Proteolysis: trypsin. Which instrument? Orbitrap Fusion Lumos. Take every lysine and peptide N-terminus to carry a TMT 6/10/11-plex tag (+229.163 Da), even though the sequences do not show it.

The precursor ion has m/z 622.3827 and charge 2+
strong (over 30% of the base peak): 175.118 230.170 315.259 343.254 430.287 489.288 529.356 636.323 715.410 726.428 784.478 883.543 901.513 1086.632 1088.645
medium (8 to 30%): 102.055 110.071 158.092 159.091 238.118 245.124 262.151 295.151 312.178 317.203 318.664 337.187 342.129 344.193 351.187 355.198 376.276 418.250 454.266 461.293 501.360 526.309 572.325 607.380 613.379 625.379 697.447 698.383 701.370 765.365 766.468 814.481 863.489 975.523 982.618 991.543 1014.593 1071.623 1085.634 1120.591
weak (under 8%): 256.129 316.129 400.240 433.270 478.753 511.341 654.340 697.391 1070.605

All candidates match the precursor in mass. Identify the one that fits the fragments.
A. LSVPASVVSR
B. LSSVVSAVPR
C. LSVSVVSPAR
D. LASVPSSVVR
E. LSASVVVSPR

Option A: LSVPASVVSR. The matched b and y ions number 12 for A, 5 for B, 7 for C, 5 for D and 5 for E.

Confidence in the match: very high, 99%
Identified fragments: 158.092 = y1-NH3, 175.118 = y1, 230.170 = cleaved tag, 238.118 = internal PAS-H2O, 245.124 = y2-NH3, 256.129 = internal PAS, 262.151 = y2, 315.259 = a1, 343.254 = b1, 344.193 = y3-NH3, 355.198 = internal SVPA, 430.287 = b2, 454.266 = internal PASVV, 501.360 = a3, 511.341 = b3-H2O, 529.356 = b3, 613.379 = precursor-H2O 2+, 697.447 = b5, 698.383 = y7-NH3, 715.410 = y7, 766.468 = b6-H2O, 784.478 = b6, 814.481 = y8, 883.543 = b7, 901.513 = y9, 982.618 = b8